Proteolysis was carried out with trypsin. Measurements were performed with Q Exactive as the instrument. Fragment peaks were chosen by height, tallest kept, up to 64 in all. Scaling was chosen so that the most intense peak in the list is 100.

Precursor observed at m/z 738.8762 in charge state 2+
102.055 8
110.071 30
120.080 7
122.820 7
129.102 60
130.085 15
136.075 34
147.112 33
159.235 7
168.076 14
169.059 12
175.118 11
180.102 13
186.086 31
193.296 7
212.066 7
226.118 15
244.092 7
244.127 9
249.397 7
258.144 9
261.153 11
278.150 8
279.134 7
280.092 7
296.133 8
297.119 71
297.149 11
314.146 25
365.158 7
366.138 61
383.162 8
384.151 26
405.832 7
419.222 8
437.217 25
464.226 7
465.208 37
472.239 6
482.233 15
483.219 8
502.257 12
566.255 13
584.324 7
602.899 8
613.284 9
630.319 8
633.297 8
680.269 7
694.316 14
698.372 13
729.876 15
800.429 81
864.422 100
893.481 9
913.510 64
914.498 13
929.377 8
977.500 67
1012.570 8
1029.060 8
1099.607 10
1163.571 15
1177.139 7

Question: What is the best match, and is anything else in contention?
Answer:
1) QGQSVIGLQM[+15.9949]GTNK, confident, 99%

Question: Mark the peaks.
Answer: y1 (147.112), y2 (261.153), y4 (419.222), y5 (566.255), y6 (694.316), y8 (864.422), y9 (977.500), b2 (186.086), b3 (314.146), y1-18 (129.102), y1-17 (130.085), y2-17 (244.127), y5-64 (502.257), y6-64 (630.319), y9-64 (913.510), y10-64 (1012.570), y11-64 (1099.607), b2-18 (168.076), b2-17 (169.059), b3-18 (296.133), b3-17 (297.119), b4-18 (383.162), b4-17 (384.151), b5-18 (482.233), b5-17 (483.219), b9-18 (893.481), parent-18(2+) (729.876)

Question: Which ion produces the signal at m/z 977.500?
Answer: m/z 977.500 is due to y9, that is, the last 9 residues (IGLQMGTNK), charge 1+.

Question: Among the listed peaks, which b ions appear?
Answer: b2 and b3.

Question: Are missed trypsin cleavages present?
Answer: No missed cleavages.